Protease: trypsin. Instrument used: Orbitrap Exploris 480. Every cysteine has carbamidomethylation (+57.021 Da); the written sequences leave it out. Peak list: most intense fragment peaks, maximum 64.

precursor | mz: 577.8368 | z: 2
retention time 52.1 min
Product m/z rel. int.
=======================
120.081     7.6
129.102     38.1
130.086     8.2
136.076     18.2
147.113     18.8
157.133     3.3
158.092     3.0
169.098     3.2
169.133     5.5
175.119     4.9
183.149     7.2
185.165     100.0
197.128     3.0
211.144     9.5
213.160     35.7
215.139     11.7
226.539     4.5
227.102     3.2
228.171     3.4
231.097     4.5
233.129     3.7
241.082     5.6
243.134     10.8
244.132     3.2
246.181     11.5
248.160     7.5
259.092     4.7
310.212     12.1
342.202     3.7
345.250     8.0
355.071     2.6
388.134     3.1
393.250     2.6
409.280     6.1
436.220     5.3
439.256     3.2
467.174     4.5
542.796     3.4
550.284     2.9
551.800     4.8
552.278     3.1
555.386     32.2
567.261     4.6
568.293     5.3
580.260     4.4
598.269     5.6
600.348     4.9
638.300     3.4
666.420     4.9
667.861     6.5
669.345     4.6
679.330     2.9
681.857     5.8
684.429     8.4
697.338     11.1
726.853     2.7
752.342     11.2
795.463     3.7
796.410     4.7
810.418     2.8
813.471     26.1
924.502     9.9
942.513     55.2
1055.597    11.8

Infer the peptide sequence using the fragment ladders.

The precursor ion at m/z 577.8368 carries charge 2+, so its neutral mass is 1153.659 Da.

Beginning at water plus a proton (19.018), read the y ions from the C-terminus:
y1 147.113: +128.095 = K
y2 246.181: +99.068 = V
y3 345.250: +99.069 = V
y5 555.386: +210.136 = a gap (could be L/I + P, in either order)
y6 684.429: +129.043 = E
y7 813.471: +129.042 = E
y8 942.513: +129.042 = E
y9 1055.597: +113.084 = L/I
Whole peptide (MH+) minus the last y ion: 99.07 = V

b ladder, starting at 1.007 for a proton, read from the N-terminus:
b2 213.160: +212.153 = a gap (could be L/I + V, in either order)
b3 342.202: +129.042 = E
b? 697.338: +355.136 = a gap, left open
b? 810.418: +113.080 = L/I
End of the b ladder to MH+ - H2O: 326.24 = a gap, left open

Across the two ladders, b 697.338 to the complement of y 555.386: 97.05 = P

Peptide matched to the spectrum: VLEEEPLVVK, computed mass 1153.659 Da. Note that the steps do not separate L from I.

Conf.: confident, 99%
What each peak is:
y(1)-H2O	129.102
y(1)-NH3	130.086
y(1)	147.113
PL-CO internal	183.149
a(2)	185.165
PL internal	211.144
b(2)	213.160
LE-CO internal	215.139
EP internal	227.102
y(2)-H2O	228.171
EE-CO internal	231.097
EE-H2O internal	241.082
LE internal	243.134
y(2)	246.181
EE internal	259.092
PLV internal	310.212
b(3)	342.202
y(3)	345.250
EEE internal	388.134
PLVV internal	409.280
EPLV internal	439.256
y(5)	555.386
y(6)-H2O	666.420
a(6)	669.345
b(6)-H2O	679.330
y(6)	684.429
b(6)	697.338
y(7)-H2O	795.463
b(7)	810.418
y(7)	813.471
y(8)-H2O	924.502
y(8)	942.513
y(9)	1055.597